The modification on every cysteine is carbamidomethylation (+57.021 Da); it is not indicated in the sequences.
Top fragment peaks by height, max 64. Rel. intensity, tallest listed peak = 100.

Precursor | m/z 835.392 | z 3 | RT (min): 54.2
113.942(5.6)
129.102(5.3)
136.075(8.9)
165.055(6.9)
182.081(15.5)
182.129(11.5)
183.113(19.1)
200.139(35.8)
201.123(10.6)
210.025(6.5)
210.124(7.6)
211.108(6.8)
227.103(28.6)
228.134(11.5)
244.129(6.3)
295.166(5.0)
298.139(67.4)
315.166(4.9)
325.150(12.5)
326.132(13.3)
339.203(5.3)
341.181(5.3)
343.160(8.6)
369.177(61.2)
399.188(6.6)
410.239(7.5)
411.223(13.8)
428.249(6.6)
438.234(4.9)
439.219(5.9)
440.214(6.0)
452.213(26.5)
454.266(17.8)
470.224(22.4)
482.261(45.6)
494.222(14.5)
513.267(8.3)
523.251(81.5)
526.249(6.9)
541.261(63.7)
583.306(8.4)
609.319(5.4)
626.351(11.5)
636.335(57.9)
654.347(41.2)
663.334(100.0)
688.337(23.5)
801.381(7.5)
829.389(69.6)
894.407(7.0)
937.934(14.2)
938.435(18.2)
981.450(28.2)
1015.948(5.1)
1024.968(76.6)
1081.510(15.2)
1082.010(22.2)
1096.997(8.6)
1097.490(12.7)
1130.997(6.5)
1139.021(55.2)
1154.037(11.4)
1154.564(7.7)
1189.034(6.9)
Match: QVDISSSEGPEPSPRRDGSGGGGIY
Est. probability: 0.99
Other possibilities: n/a
Mods: none | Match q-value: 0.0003 | Source protein: Serine/threonine-protein kinase BRSK1 (BRSK1, Q8TDC3) | Order not shown by the fragments: Q1-V2, S7-G9, P10-E11, P12-R15, R16-S19
Annotation:
113.942(5.6) = n/a
129.102(5.3) = n/a
136.075(8.9) = imm. Y
165.055(6.9) = n/a
182.081(15.5) = y(1)
182.129(11.5) = n/a
183.113(19.1) = internal-IS-H2O
200.139(35.8) = a(2)
201.123(10.6) = internal-IS
210.025(6.5) = n/a
210.124(7.6) = b(2)-H2O
211.108(6.8) = b(2)-NH3
227.103(28.6) = internal-PE
228.134(11.5) = b(2)
244.129(6.3) = n/a
295.166(5.0) = y(2)
298.139(67.4) = n/a
315.166(4.9) = a(3)
325.150(12.5) = b(3)-H2O
326.132(13.3) = b(3)-NH3
339.203(5.3) = n/a
341.181(5.3) = n/a
343.160(8.6) = b(3)
369.177(61.2) = n/a
399.188(6.6) = n/a
410.239(7.5) = n/a
411.223(13.8) = n/a
428.249(6.6) = n/a
438.234(4.9) = b(4)-H2O
439.219(5.9) = b(4)-NH3
440.214(6.0) = n/a
452.213(26.5) = n/a
454.266(17.8) = n/a
470.224(22.4) = n/a
482.261(45.6) = n/a
494.222(14.5) = n/a
513.267(8.3) = n/a
523.251(81.5) = y(6)
526.249(6.9) = b(5)-NH3
541.261(63.7) = n/a
583.306(8.4) = n/a
609.319(5.4) = n/a
626.351(11.5) = n/a
636.335(57.9) = n/a
654.347(41.2) = n/a
663.334(100.0) = n/a
688.337(23.5) = y(14)^2
801.381(7.5) = y(16)^2
829.389(69.6) = prec-H2O^3
894.407(7.0) = n/a
937.934(14.2) = y(19)^2
938.435(18.2) = y(10)
981.450(28.2) = y(20)^2
1015.948(5.1) = n/a
1024.968(76.6) = y(21)^2
1081.510(15.2) = y(22)^2
1082.010(22.2) = y(22)^2 M+1
1096.997(8.6) = b(23)-NH3^2
1097.490(12.7) = b(23)-NH3^2 M+1
1130.997(6.5) = n/a
1139.021(55.2) = y(23)^2
1154.037(11.4) = n/a
1154.564(7.7) = n/a
1189.034(6.9) = n/a

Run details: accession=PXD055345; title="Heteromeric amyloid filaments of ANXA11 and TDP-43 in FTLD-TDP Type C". Biological source: Homo sapiens. Sample details: material: prefrontal cortex, sarkosyl-insoluble filament extract; clinical group: FTLD-TDP type C; extract: sarkosyl-insoluble, chymotrypsin digest; fraction: 1. Proteins were cut into peptides with chymotrypsin. Fragmentation was carried out by HCD, with Q Exactive Plus as the instrument.